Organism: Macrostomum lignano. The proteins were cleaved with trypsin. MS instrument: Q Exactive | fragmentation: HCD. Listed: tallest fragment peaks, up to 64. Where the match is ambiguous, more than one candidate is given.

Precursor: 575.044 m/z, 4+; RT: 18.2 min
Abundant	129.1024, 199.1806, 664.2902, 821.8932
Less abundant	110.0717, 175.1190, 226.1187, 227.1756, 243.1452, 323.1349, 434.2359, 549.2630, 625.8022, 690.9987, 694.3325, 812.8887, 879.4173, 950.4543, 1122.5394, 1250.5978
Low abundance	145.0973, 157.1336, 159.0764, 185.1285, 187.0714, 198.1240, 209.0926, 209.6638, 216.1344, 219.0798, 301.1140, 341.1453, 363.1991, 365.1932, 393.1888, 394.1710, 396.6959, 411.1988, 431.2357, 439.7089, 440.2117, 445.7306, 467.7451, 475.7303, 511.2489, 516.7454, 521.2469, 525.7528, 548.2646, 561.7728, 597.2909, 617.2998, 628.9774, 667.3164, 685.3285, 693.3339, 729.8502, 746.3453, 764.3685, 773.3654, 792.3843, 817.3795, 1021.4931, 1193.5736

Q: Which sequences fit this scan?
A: LIADNKPSAHGATAASKDDATSR
Confidence in the match: 99%

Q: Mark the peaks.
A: y1 (175.1190) | y3 (363.1991) | y4 (434.2359) | y5 (549.2630) | y6 (664.2902) | y7 (792.3843) | y7++ (396.6959) | y8 (879.4173) | y8++ (440.2117) | y9 (950.4543) | y9++ (475.7303) | y10 (1021.4931) | y10++ (511.2489) | y11 (1122.5394) | y11++ (561.7728) | y12 (1193.5736) | y12++ (597.2909) | y13 (1250.5978) | y13++ (625.8022) | y14++ (694.3325) | y15++ (729.8502) | y16++ (773.3654) | y17++ (821.8932) | y17+++ (548.2646) | y19+++ (628.9774) | y20+++ (667.3164) | y21+++ (690.9987) | b2 (227.1756) | y14-H2O++ (685.3285) | y16-H2O++ (764.3685) | y17-H2O++ (812.8887) | a2 (199.1806) | internal-IA-CO (157.1336) | internal-SA (159.0764) | internal-IA (185.1285) | internal-AD (187.0714) | internal-SK-H2O (198.1240) | internal-SK (216.1344) | internal-NK (243.1452) | internal-ADN (301.1140) | internal-PSAH (393.1888) | internal-PSAHGA (521.2469) | imm(H) (110.0717)

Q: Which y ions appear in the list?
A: y1, y3, y4, y5, y6, y7, y8, y9, y10, y11, y12, y13, y14, y15, y16, y17, y19, y20 and y21.

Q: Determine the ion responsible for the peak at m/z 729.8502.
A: m/z 729.8502 corresponds to y15++, i.e. the last 15 residues (AHGATAASKDDATSR), charge 2+.

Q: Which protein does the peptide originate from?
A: Tubulin polymerization-promoting protein family member 3 (A0A1I8GFU7), residues 505 to 527; it is shared, with other genes numbering 2.